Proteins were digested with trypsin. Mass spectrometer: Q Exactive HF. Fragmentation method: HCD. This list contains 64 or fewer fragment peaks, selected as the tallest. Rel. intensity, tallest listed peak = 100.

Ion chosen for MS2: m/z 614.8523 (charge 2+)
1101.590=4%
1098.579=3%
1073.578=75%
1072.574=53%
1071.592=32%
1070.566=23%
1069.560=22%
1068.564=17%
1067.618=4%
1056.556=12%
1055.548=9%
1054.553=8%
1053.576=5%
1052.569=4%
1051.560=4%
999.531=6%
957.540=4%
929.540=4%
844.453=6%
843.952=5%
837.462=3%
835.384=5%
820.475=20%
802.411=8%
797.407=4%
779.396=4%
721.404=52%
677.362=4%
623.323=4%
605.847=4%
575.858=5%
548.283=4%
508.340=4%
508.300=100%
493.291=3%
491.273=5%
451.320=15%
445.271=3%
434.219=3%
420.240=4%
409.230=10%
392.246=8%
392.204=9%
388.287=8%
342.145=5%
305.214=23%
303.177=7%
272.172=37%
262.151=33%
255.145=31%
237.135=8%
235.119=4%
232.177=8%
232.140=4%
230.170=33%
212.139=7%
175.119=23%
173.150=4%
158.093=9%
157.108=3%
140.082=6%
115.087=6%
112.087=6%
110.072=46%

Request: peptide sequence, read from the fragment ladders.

Precursor neutral mass is 1227.690 Da (m/z 614.8523, charge state 2+).

y ladder from the C-terminus, baseline water + proton = 19.018:
y1 175.119: +156.101 = R
y2 272.172: +97.053 = P
y3 409.230: +137.058 = H
y4 508.300: +99.070 = V
y5 623.323: +115.023 = D
y7 837.462: +214.139 = a gap (could be L/I + T, in either order)
Step from the final y ion to the whole peptide (MH+): 391.24 = S with the terminal +304.21

Reading from the N-terminal end, the b series starts at a proton (1.007):
b1 392.246: +391.239 = S with the terminal +304.21
b2 493.291: +101.045 = T
b4 721.404: +228.113 = a gap (could be D + L/I, or E + V, or M + P, in either order)
b5 820.475: +99.071 = V
b6 957.540: +137.065 = H
Gap between the last b ion and the whole peptide (MH+, less water): 253.15 = a gap (could be P + R, in either order)

Across the two ladders, b 493.291 to the complement of y 623.323: 113.09 = L/I

The peptide that matches is (tmtpro)-STLDVHPR, with a calculated mass of 1227.690 Da. These steps cannot tell L from I.

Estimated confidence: high, 99%
Peak labels:
110.072,Imm-H
112.087,Imm-R-NH3
157.108,y_1-H2O
158.093,y_1-NH3
175.119,y_1
235.119,int HP
237.135,int VH
255.145,y_2-NH3
272.172,y_2
305.214,whole tag
392.204,y_3-NH3
392.246,b_1
409.230,y_3
491.273,y_4-NH3
493.291,b_2
508.300,y_4
605.847,precursor-H2O++
623.323,y_5
721.404,b_4
820.475,b_5
837.462,y_7
929.540,a_6
957.540,b_6